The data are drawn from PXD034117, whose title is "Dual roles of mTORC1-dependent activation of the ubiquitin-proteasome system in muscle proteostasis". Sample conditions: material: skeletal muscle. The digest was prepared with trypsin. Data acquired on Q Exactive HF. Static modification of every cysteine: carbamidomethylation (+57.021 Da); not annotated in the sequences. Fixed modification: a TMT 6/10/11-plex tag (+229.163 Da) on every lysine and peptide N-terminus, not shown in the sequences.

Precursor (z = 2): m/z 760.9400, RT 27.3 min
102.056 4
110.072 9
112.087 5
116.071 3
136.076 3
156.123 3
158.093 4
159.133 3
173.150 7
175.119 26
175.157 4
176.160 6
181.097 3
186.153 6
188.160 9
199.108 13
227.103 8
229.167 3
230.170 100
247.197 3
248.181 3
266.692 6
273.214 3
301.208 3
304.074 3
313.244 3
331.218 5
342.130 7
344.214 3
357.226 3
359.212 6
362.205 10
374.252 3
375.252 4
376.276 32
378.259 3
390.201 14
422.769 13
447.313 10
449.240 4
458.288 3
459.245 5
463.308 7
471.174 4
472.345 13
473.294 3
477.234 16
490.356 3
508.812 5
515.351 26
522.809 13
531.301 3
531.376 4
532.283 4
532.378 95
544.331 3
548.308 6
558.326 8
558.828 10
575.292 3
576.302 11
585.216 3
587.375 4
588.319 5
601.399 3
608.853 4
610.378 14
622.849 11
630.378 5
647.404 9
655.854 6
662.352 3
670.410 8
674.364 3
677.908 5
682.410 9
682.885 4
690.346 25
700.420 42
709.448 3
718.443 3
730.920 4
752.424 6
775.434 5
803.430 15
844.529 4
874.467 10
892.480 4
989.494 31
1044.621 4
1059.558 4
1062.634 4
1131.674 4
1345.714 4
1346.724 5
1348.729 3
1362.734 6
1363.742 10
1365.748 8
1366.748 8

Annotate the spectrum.
230.170 (intact tag); 532.378 (y2); 989.494 (b7); 175.119 (y1); 515.351 (y2-NH3); 690.346 (b4); 477.234 (b2); 803.430 (b5); 390.201 (b1); 576.302 (b3); 362.205 (a1); 874.467 (b6); 647.404 (y3); 752.424 (p-NH3(2+)); 548.308 (a3); 112.087 (Imm-R-NH3); 630.378 (y3-NH3); 775.434 (a5); 449.240 (a2); 158.093 (y1-NH3); 1131.674 (y8); 662.352 (a4); 544.331 (internal AN[Deamidated]K); 718.443 (y4)

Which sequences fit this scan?
CSVNLAN[Deamidated]KR
Assignment confidence: 99%
Not ruled out: n/a